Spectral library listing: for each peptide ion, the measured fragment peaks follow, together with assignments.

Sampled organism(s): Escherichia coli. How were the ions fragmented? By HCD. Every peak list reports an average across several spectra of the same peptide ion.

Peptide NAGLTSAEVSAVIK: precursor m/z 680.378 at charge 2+
	Mz 101.07; relInt 127
	Mz 102.06; relInt 98; annotation Imm-E
	Mz 110.07; relInt 506
	Mz 120.08; relInt 260
	Mz 129.10; relInt 496; annotation y1-H2O
	Mz 130.09; relInt 230; annotation y1-NH3
	Mz 136.08; relInt 298
	Mz 143.12; relInt 147
	Mz 147.11; relInt 540; annotation y1
	Mz 157.13; relInt 119
	Mz 158.09; relInt 483; annotation a2
	Mz 169.06; relInt 231; annotation b2-NH3
	Mz 169.13; relInt 398
	Mz 175.12; relInt 455
	Mz 185.09; relInt 103
	Mz 185.13; relInt 101
	Mz 185.17; relInt 243
	Mz 186.09; relInt 999; annotation b2
	Mz 186.12; relInt 101
	Mz 187.11; relInt 113
	Mz 197.13; relInt 229
	Mz 199.18; relInt 168
	Mz 201.12; relInt 491
	Mz 211.14; relInt 109
	Mz 213.16; relInt 130
	Mz 215.14; relInt 107
	Mz 218.15; relInt 124
	Mz 226.12; relInt 189
	Mz 228.13; relInt 110
	Mz 243.11; relInt 591; annotation b3
	Mz 261.13; relInt 177
	Mz 312.16; relInt 224
	Mz 339.20; relInt 123
	Mz 517.34; relInt 218; annotation y5
	Mz 641.30; relInt 129
	Mz 774.41; relInt 112
	Mz 816.48; relInt 105; annotation y8
	Mz 903.52; relInt 187; annotation y9
	Mz 1004.56; relInt 319; annotation y10
	Mz 1076.55; relInt 98
Estimated probability: 0.99

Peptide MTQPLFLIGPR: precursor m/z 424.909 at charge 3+
	Mz 101.07; relInt 209; annotation Imm-Q
	Mz 104.05; relInt 153; annotation Imm-M
	Mz 120.08; relInt 999; annotation Imm-F
	Mz 124.46; relInt 63
	Mz 124.48; relInt 112
	Mz 124.49; relInt 104
	Mz 124.50; relInt 118
	Mz 124.50; relInt 89
	Mz 124.51; relInt 116
	Mz 124.52; relInt 92
	Mz 124.53; relInt 140
	Mz 124.54; relInt 83
	Mz 124.55; relInt 145
	Mz 124.56; relInt 88
	Mz 124.57; relInt 93
	Mz 136.08; relInt 95
	Mz 143.12; relInt 60
	Mz 175.12; relInt 319; annotation y1
	Mz 183.15; relInt 119; annotation int PL-CO
	Mz 199.18; relInt 88
	Mz 211.14; relInt 166; annotation int PL
	Mz 230.11; relInt 57; annotation int TQ
	Mz 233.16; relInt 100
	Mz 244.17; relInt 60
	Mz 255.15; relInt 126; annotation y2-NH3
	Mz 272.17; relInt 110; annotation y2
	Mz 301.78; relInt 185
	Mz 311.13; relInt 66
	Mz 312.17; relInt 179; annotation y3-NH3
	Mz 329.19; relInt 800; annotation y3
	Mz 343.14; relInt 166; annotation b3-H2O
	Mz 358.21; relInt 142; annotation int PLF
	Mz 361.15; relInt 131; annotation b3
	Mz 442.28; relInt 827; annotation y4
	Mz 458.21; relInt 121; annotation b4
	Mz 515.32; relInt 72
	Mz 555.36; relInt 332; annotation y5
	Mz 571.29; relInt 89; annotation b5
	Mz 702.43; relInt 200; annotation y6
	Mz 718.36; relInt 62; annotation b6
Estimated probability: 0.99

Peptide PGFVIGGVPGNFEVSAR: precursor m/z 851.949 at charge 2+
	Mz 120.08; relInt 370; annotation Imm-F
	Mz 129.10; relInt 97
	Mz 155.08; relInt 290; annotation b2
	Mz 169.13; relInt 102; annotation int VP-CO
	Mz 175.12; relInt 120; annotation y1
	Mz 183.15; relInt 93
	Mz 197.13; relInt 103; annotation int VP
	Mz 211.14; relInt 80
	Mz 215.14; relInt 136
	Mz 219.15; relInt 138; annotation int FV-CO
	Mz 229.16; relInt 78
	Mz 230.11; relInt 237
	Mz 244.13; relInt 88
	Mz 247.14; relInt 105; annotation int FV
	Mz 277.09; relInt 116
	Mz 302.15; relInt 673; annotation b3
	Mz 308.20; relInt 116
	Mz 373.22; relInt 422; annotation a4
	Mz 401.22; relInt 550; annotation b4
	Mz 409.25; relInt 123
	Mz 424.15; relInt 149
	Mz 486.31; relInt 92; annotation a5
	Mz 514.30; relInt 125; annotation b5
	Mz 537.30; relInt 197
	Mz 594.33; relInt 116
	Mz 610.36; relInt 134
	Mz 620.34; relInt 275
	Mz 628.35; relInt 107; annotation b7
	Mz 638.35; relInt 683
	Mz 699.42; relInt 94
	Mz 808.46; relInt 95
	Mz 834.48; relInt 237
	Mz 959.47; relInt 82; annotation y9-NH3
	Mz 976.49; relInt 999; annotation y9
	Mz 1046.51; relInt 174
	Mz 1132.58; relInt 209; annotation y11
	Mz 1145.58; relInt 152
	Mz 1189.60; relInt 765; annotation y12
	Mz 1279.74; relInt 112
	Mz 1302.68; relInt 439; annotation y13
Estimated probability: 0.99

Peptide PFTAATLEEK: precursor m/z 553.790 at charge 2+
	Mz 84.05; relInt 75; annotation Imm-E-H2O
	Mz 84.08; relInt 186; annotation Imm-K-NH3
	Mz 86.10; relInt 630; annotation Imm-L/I
	Mz 101.07; relInt 62
	Mz 102.06; relInt 91; annotation Imm-E
	Mz 104.05; relInt 64
	Mz 110.07; relInt 200
	Mz 120.08; relInt 359; annotation Imm-F
	Mz 129.10; relInt 338; annotation y1-H2O
	Mz 130.09; relInt 131; annotation y1-NH3
	Mz 136.08; relInt 107
	Mz 147.11; relInt 237; annotation y1
	Mz 173.13; relInt 80
	Mz 175.12; relInt 130
	Mz 183.15; relInt 115
	Mz 187.14; relInt 63; annotation int TL-CO
	Mz 201.12; relInt 66
	Mz 211.14; relInt 159
	Mz 215.14; relInt 101; annotation int TL
	Mz 217.13; relInt 999; annotation a2
	Mz 226.12; relInt 137
	Mz 245.13; relInt 359; annotation b2
	Mz 258.15; relInt 159; annotation y2-H2O
	Mz 276.16; relInt 153; annotation y2
	Mz 302.15; relInt 68
	Mz 327.17; relInt 82
	Mz 328.17; relInt 62; annotation b3-H2O
	Mz 345.18; relInt 67; annotation int TAAT
	Mz 346.18; relInt 122; annotation b3
	Mz 387.19; relInt 133; annotation y3-H2O
	Mz 405.20; relInt 116; annotation y3
	Mz 422.24; relInt 87
	Mz 440.25; relInt 103
	Mz 518.28; relInt 110; annotation y4
	Mz 544.79; relInt 111; annotation prec-H2O++
	Mz 619.33; relInt 123; annotation y5
	Mz 690.37; relInt 146; annotation y6
	Mz 761.40; relInt 167; annotation y7
	Mz 862.45; relInt 401; annotation y8
	Mz 1009.52; relInt 167; annotation y9
Estimated probability: 0.99